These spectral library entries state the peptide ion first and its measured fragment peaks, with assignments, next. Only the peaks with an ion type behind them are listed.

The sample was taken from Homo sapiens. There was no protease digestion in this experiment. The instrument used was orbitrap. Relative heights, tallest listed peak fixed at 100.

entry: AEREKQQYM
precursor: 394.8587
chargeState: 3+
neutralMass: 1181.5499
mass: [84.045, 84.082, 101.072, 102.056, 104.054, 136.076, 150.059, 173.092, 201.088, 363.186, 426.722, 486.233, 508.749, 614.326, 724.375, 725.362, 742.385, 853.423, 870.443, 1033.510]
ab: [34, 99, 22, 26, 51, 100, 56, 16, 10, 7, 7, 22, 8, 11, 28, 11, 37, 22, 17, 11]
ion: ["imm(E-H2O)", "imm(K-NH3)", "imm(Q)", "imm(E)", "imm(M)", "imm(Y)", "y(1)", "a(2)", "b(2)", "b(6)-NH3++", "b(7)-H2O++", "b(4)", "b(8)-NH3++", "b(5)", "b(6)-H2O", "b(6)-NH3", "b(6)", "b(7)-NH3", "b(7)", "b(8)"]
Conf.: 0.99